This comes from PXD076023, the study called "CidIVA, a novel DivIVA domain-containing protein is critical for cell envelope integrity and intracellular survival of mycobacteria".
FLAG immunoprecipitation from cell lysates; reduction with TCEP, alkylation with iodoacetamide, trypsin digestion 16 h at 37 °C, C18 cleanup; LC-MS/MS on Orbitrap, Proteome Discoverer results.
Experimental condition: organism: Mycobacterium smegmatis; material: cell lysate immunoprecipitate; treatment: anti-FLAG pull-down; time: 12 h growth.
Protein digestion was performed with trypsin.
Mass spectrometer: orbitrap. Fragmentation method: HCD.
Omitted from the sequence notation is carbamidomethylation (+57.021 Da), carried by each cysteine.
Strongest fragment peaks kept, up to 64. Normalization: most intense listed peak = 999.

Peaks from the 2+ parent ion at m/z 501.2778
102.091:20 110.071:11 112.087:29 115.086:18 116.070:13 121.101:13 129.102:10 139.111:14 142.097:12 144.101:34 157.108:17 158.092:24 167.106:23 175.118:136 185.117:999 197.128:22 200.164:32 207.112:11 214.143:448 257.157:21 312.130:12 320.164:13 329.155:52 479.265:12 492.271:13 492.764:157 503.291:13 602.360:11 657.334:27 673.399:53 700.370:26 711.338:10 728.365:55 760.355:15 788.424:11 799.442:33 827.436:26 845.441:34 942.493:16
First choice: RGDAVTGAVR - 99%
Chemical formula: C40H72N16O14 | Calculated mass: 1000.5414 Da | Precursor mass error: -0.3 ppm | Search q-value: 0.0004 | Measured neutral mass: 1000.541 Da | Order taken from the database: T6-G7
Annotation: immonium R-NH3 (112.087), y1-H2O+ (157.108), y1-NH3+ (158.092), y1+ (175.118), y2-NH3+ (257.157), b3-NH3+ (312.130), b7-H2O++ (320.164), b3+ (329.155), precursor-H2O++ (492.271), precursor-NH3++ (492.764), y5+ (503.291), y6+ (602.360), b7+ (657.334), y7+ (673.399), a8+ (700.370), b8-NH3+ (711.338), b8+ (728.365), y8+ (788.424), a9+ (799.442), b9+ (827.436), y9+ (845.441)